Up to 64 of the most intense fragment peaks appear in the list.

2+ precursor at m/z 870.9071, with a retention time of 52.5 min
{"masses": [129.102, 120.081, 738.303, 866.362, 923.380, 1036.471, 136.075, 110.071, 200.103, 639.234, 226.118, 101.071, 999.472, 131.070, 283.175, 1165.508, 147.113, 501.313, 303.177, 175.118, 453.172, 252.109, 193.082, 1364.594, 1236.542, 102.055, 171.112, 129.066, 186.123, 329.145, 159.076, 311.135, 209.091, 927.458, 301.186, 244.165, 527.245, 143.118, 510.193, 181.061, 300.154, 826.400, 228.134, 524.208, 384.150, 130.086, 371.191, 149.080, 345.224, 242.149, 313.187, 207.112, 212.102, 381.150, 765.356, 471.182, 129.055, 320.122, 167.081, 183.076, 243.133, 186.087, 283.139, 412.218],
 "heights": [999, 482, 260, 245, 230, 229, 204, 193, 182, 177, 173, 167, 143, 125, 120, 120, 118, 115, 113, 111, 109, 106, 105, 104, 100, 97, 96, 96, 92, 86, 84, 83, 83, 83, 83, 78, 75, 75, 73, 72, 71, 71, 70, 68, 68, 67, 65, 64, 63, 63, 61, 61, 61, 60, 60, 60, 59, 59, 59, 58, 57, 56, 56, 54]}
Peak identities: 193.082 y2 +SS; 252.109 b2 +NH; 381.150 b3 +E; 510.193 b4 +E; 639.234 b5 +E; 738.303 b6 +V; 866.362 b7 +Q; 923.380 b8 +G; 1036.471 b9 +L; 1165.508 b10 +E; 1236.542 b11 +A; 1364.594 b12 +Q; 300.154 int. GLE; 311.135 int. EAQ-H2O; 313.187 int. AQI; 329.145 int. EAQ; 371.191 int. GLEA; 101.071 immonium Q; 102.055 immonium E; 110.071 immonium H
Assignment: NHEEEVQGLEAQIASS
Conf.: 99%
Elemental formula: C71H113N21O30 | Intensity explained: 34% | Bond coverage: 12 of 15 | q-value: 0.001 | Protein: Keratin, type I cytoskeletal 18 (Krt18, P05784) | Position in protein: 209-224 | Protein's organism: Mus musculus | Measured neutral mass: 1739.800 Da | Residues whose order the peaks leave open: N1-H2, I13-A14

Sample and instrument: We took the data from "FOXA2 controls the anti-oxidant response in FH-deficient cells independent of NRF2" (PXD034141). Sample: Mus musculus. The enzyme used for digestion was trypsin. The mass spectrometer used was Q Exactive HF, with HCD as the fragmentation method.